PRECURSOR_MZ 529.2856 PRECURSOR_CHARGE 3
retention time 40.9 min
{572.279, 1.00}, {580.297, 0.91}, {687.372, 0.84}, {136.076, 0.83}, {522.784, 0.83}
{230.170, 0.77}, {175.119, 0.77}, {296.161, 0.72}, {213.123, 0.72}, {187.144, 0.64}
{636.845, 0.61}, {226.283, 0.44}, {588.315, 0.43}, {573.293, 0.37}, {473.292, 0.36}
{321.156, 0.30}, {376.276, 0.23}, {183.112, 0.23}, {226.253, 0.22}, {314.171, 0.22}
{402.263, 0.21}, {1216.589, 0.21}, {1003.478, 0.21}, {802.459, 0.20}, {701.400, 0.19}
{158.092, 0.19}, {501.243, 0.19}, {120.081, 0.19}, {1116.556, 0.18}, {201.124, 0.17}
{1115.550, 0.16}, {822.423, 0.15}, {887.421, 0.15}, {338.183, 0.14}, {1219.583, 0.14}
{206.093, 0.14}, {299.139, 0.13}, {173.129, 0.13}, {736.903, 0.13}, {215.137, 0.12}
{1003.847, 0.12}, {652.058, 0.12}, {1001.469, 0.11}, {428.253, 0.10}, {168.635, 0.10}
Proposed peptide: [+42.0106]-AVTLDK[+229.1629]DAYYR
Estimated confidence: confident
Modified residues: acetylation on the N-terminus and a TMT 6/10/11-plex tag on K6 | Formula: C69[13C]4H113N16[15N]O22 | Monoisotopic mass: 1584.8351 Da | Protein's organism: Homo sapiens | Order taken from the database: K6-D7
Labelled peaks:
Y immonium 136.076
y(1)-NH3 158.092
internal VT-CO 173.129
y(1) 175.119
internal VT-H2O 183.112
internal TL-CO 187.144
internal VT 201.124
b(2) 213.123
internal TL 215.137
tag ion 230.170
b(3)-H2O 296.161
b(3) 314.171
y(2)-NH3 321.156
y(2) 338.183
internal DK[+229.1629] 473.292
y(3) 501.243
y(6)(2+) 522.784
y(4) 572.279
y(7)(2+) 580.297
internal DK[+229.1629]D 588.315
y(8)(2+) 636.845
y(9)(2+) 687.372
internal LDK[+229.1629]D 701.400
y(10)(2+) 736.903

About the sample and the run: The sample originates from Homo sapiens. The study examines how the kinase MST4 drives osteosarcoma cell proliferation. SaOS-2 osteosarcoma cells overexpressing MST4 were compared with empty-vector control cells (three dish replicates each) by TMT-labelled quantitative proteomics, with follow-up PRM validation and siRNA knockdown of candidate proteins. Experimental condition: strain: SaOS-2; material: osteosarcoma cells; tmt mix: MST4 overexpression and empty vector control, three replicates each. Protease: trypsin. Acquisition: HCD on Orbitrap Fusion.